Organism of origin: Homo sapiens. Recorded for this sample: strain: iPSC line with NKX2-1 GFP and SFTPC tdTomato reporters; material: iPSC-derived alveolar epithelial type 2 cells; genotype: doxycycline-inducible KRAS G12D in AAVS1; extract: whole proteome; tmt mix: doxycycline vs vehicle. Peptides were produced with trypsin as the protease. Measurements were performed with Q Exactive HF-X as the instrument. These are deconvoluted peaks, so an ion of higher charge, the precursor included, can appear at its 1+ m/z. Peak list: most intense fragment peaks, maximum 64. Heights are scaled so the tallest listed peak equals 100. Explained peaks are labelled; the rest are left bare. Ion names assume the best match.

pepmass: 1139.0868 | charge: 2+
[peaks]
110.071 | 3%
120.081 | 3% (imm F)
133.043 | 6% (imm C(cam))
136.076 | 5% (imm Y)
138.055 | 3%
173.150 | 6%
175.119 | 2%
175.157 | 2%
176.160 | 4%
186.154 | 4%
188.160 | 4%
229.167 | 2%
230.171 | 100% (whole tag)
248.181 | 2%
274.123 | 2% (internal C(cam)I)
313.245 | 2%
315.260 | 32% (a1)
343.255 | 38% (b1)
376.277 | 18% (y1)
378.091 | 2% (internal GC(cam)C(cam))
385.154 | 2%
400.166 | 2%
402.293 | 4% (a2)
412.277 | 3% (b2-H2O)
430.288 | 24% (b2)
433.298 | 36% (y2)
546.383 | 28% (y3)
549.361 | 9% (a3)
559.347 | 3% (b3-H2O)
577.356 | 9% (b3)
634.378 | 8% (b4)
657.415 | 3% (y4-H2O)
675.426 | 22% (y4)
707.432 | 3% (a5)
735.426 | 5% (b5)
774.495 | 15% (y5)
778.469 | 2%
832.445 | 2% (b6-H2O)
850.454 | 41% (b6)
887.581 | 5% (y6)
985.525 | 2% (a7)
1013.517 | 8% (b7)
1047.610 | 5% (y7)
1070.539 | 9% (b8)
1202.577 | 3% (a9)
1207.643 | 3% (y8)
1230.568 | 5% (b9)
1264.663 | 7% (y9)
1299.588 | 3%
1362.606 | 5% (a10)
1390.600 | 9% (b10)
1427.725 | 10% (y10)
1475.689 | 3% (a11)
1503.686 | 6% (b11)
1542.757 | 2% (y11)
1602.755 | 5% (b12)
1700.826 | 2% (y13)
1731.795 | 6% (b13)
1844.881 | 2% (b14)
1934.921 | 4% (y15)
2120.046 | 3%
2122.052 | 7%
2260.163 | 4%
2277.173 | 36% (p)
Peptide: (tmt)-ISFGTDYGC(cam)C(cam)IVELGK(tmt)
Conf.: 99%
Modified residues: a TMT 6/10/11-plex tag on the N-terminus, carbamidomethylation on C9, carbamidomethylation on C10 and a TMT 6/10/11-plex tag on K16
Formula: C95[13C]8H163N21[15N]2O30S2
Theoretical neutral mass: 2276.1587 Da
Precursor error: +0.2 ppm
Intensity explained: 90%
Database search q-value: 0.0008
Taxon: Homo sapiens
Neutral mass: 2276.159 Da
Order not fixed by the main ion series: none